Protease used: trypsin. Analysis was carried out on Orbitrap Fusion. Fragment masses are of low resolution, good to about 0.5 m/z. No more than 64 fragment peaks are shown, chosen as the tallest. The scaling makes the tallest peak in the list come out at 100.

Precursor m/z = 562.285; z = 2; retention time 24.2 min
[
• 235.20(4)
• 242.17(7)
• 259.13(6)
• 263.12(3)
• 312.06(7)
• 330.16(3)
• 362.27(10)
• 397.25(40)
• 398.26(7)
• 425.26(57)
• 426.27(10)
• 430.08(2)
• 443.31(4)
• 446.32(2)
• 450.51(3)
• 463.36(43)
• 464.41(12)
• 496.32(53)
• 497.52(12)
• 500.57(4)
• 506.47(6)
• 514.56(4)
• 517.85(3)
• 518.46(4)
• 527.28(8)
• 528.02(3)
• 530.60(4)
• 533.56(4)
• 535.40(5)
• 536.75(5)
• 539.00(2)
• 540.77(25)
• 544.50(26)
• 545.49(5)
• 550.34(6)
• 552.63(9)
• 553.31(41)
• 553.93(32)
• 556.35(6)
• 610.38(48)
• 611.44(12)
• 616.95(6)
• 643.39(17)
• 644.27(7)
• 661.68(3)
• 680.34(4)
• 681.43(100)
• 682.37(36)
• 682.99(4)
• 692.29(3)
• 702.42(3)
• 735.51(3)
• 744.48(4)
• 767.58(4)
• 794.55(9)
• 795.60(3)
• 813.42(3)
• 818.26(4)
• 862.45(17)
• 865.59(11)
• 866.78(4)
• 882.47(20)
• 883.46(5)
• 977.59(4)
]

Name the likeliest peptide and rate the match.
EEAIAFTSQK (0.99)

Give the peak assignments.
- y3, 362.27
- y4, 463.36
- y5, 610.38
- y6, 681.43
- y7, 794.55
- y8, 865.59
- b2, 259.13
- b3, 330.16
- b4, 443.31
- y4-NH3, 446.32
- b4-H2O, 425.26
- b5-H2O, 496.32
- b6-H2O, 643.39
- b7-H2O, 744.48
- precursor-H2O++, 553.31
- b4-H2O iso1, 426.27
- y4 iso1, 464.41
- y5 iso1, 611.44
- b6-H2O iso1, 644.27
- y6 iso1, 682.37
- y7 iso1, 795.60
- y8 iso1, 866.78

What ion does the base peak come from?
Ion: y6. m/z: 681.43. Corresponds to the last 6 residues (AFTSQK), charge 1+.

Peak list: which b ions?
b2, b3 and b4.

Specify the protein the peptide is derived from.
G5 domain-containing protein (B2M23_18715, A0AAC9QXJ2), residues 245 to 254.

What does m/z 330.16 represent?
That's b3 at m/z 330.16, in other words the first 3 residues (EEA), charge 1+.